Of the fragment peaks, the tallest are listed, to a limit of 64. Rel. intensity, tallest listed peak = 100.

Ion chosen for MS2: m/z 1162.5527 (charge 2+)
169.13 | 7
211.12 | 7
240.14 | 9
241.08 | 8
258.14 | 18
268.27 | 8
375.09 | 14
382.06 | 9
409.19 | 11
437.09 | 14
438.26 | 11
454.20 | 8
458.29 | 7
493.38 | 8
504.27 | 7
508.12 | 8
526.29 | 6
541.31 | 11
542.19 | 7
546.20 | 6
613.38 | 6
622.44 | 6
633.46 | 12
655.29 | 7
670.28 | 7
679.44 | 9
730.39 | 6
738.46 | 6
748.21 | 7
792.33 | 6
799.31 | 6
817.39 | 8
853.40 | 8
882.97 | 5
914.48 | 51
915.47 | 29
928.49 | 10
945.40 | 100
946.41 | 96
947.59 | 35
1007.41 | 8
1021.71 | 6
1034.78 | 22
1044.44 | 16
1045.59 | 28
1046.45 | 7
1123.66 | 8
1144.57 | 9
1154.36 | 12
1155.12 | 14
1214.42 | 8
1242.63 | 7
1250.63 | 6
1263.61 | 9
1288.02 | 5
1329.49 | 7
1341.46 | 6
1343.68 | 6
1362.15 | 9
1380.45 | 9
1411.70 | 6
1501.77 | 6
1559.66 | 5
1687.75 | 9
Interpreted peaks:
945.40 → y8
258.14 → b2
1044.44 → y9
437.09 → b4-NH3
375.09 → y3
1154.36 → parent-NH3²⁺
633.46 → y5
928.49 → y8-NH3
679.44 → b7-NH3
1263.61 → b14-NH3
240.14 → b2-H2O
508.12 → b5-NH3
454.20 → b4
1214.42 → y11
504.27 → y4
1329.49 → y12
730.39 → y6-NH3
1559.66 → b17-H2O
Peptide candidates:
  QEPVANGAGNGDAVVPTNEEVEK (highly likely, 90%)
Modifications: none
Elemental formula: C96H154N28O39
Calculated monoisotopic mass: 2323.0928 Da
Mass error: -0.8 ppm
Bonds covered: 9 of 22

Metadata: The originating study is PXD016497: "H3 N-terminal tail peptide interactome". Sample: Xenopus laevis. Sample conditions: material: egg extract; extract: biotinylated H3.3 N-terminal tail peptide pull-down, streptavidin beads. The proteins were cleaved with trypsin. Measured on Orbitrap Fusion (HCD). Fragment tolerance: 0.5 m/z.